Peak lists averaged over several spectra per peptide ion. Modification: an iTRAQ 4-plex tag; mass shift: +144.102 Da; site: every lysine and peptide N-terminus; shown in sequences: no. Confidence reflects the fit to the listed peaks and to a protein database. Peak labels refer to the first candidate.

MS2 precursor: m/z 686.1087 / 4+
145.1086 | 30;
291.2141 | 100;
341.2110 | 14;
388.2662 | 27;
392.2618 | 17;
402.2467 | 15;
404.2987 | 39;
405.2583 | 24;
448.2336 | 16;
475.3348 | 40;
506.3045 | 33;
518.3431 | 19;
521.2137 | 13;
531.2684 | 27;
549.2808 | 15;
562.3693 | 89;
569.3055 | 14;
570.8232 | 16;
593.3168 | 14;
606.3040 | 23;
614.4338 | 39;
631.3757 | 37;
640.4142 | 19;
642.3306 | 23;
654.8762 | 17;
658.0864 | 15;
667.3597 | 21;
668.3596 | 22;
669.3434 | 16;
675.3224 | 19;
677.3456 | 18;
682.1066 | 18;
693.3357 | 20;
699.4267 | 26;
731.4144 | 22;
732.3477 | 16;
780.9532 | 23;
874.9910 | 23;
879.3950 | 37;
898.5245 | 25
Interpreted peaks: 145.1086 -> whole tag | 291.2141 -> y1+ | 341.2110 -> y5-H2O++ | 404.2987 -> y2+ | 448.2336 -> b3+ | 475.3348 -> y3+ | 506.3045 -> y8++ | 531.2684 -> b4-H2O+ | 549.2808 -> b4+ | 562.3693 -> y4+ | 606.3040 -> b5+ | 631.3757 -> y10++ | 675.3224 -> b6-H2O+ | 693.3357 -> b6+ | 699.4267 -> y5+ | 731.4144 -> y12++ | 732.3477 -> b7-H2O+ | 780.9532 -> y13++ | 874.9910 -> y15++ | 879.3950 -> b8+ | 898.5245 -> y7+
Leading candidate: MTATGSGENSTVAEHLIAQHSAIK
Estimated confidence: 99%

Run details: The sample under study is from Plasmodium falciparum. Fragmentation: HCD.